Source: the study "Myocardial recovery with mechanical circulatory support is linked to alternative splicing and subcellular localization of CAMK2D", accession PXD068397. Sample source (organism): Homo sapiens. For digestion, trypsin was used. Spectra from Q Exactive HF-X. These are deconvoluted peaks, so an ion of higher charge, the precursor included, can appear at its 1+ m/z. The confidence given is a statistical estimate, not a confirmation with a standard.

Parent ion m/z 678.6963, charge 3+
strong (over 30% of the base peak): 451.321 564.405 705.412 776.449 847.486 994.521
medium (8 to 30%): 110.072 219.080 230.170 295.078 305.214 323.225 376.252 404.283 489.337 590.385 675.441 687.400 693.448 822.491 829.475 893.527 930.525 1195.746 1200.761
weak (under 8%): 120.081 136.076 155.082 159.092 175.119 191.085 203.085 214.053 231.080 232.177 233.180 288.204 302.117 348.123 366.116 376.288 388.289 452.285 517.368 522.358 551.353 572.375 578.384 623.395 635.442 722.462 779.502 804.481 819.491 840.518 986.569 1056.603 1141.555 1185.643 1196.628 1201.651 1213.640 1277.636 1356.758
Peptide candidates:
* (tmtpro)-AITDAAM(ox)M(ox)AEELK(tmtpro) 99%
Mods: a TMTpro tag on the N-terminus, oxidation on M7, oxidation on M8 and a TMTpro tag on K13 | Molecular formula: C74[13C]14H150N16[15N]4O29S2 | Share of listed intensity explained: 75% | Cleavages seen: 12 of 12 | Precursor neutral mass: 2033.067 Da | Order taken from the database: none
Annotated peaks:
y1 451.32
y2 564.41
y3 693.45
y4 822.49
y5 893.53
b1 376.25
b2 489.34
b3 590.39
b4 705.41
b5 776.45
b6 847.49
b7 994.52
b8 1141.56
y3-H2O 675.44
y4-H2O 804.48
b3-H2O 572.38
b4-H2O 687.40
b6-H2O 829.48
b7-CH4SO 930.53
b10-CH4SO 1277.64
a6 819.49
int(AM(ox)-CO) 191.09
int(AM(ox)) 219.08
int(M(ox)M(ox)) 295.08
int(M(ox)AE) 348.12
int(AM(ox)M(ox)) 366.12
whole tag 305.21